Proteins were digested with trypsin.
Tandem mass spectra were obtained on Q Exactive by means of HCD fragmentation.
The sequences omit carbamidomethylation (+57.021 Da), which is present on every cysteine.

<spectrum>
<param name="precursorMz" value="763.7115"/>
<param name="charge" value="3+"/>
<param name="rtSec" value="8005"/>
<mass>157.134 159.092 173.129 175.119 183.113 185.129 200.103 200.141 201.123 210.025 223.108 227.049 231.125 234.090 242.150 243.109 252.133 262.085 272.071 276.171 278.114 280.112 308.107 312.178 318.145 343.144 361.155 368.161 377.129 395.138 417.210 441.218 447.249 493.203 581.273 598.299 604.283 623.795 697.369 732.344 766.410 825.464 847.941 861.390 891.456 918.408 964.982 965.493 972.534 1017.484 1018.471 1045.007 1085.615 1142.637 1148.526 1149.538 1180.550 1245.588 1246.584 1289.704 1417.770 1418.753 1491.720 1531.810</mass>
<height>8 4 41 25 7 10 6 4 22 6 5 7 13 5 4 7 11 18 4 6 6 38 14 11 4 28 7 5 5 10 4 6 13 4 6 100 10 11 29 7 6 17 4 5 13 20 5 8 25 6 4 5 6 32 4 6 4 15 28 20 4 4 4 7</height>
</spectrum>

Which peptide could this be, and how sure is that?
1) VTCFSYNQFGLFKVPYYR 99%

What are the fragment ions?
y1 at 175.12, y4 at 598.30, y5 at 697.37, y6 at 825.46, y7 at 972.53, y8 at 1085.62, y9 at 1142.64, y10 at 1289.70, y11 at 1417.77, y12 at 1531.81, y12++ at 766.41, y13++ at 847.94, y14++ at 891.46, y15++ at 964.98, y16++ at 1045.01, b2 at 201.12, b3 at 361.16, y4-NH3 at 581.27, b2-H2O at 183.11, b3-H2O at 343.14, a2 at 173.13, int. TC-CO at 234.09, int. NQ at 243.11, int. TC at 262.09, int. FK at 276.17, int. YN at 278.11, int. CF-CO at 280.11, int. CF at 308.11, int. CFS-H2O at 377.13, int. CFS at 395.14, int. SYNQ at 493.20
Likely interfering peptide: AQKHPMTTLDELFKDIYVGEQYEHR (4+), giving b2 at 200.10, y2 at 312.18, y3 at 441.22, y4 at 604.28, y5 at 732.34, y6 at 861.39, y7 at 918.41, y8 at 1017.48